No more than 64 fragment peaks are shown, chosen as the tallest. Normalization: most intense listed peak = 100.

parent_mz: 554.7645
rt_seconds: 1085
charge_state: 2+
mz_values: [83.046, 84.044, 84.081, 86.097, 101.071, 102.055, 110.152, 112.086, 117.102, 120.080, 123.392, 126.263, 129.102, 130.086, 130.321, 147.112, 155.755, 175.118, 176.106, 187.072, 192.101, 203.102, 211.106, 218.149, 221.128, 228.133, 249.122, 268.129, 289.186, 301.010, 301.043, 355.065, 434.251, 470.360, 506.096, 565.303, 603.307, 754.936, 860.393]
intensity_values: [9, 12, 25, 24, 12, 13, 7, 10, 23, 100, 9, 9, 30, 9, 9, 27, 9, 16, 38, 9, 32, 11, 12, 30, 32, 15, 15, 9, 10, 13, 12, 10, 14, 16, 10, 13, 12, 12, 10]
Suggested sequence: FTEQDAQAAK 0.99
Chemical formula: C47H73N13O18 | Theoretical neutral mass: 1107.5197 Da | Share of listed intensity explained: 47% | Backbone bonds with an ion: 5 of 9 | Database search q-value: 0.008 | Order taken from the database: F1-T2, E3-Q4, D5-Q7
Ion assignments: 147.11 [y1] | 218.15 [y2] | 289.19 [y3] | 603.31 [y6] | 249.12 [b2] | 129.10 [y1-H2O] | 130.09 [y1-NH3] | 221.13 [a2] | 84.04 [imm. E-H2O] | 84.08 [imm. K-NH3] | 101.07 [imm. Q] | 102.06 [imm. E] | 120.08 [imm. F]

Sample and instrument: The origin of the sample is Nitrospira moscoviensis. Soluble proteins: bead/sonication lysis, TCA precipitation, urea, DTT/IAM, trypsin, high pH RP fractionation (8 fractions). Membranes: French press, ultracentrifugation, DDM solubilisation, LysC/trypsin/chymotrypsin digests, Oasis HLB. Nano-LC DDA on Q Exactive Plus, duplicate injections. Sample conditions: run type: fraction series; strain: M-1; genome: NZ_CP011801.1; material: cells; medium: NOB mineral salts medium with nitrite; setting: membrane bioreactor, steady state; extract: soluble protein fraction, high pH reversed-phase fractionated; fraction: high pH fraction 1. Enzyme: trypsin.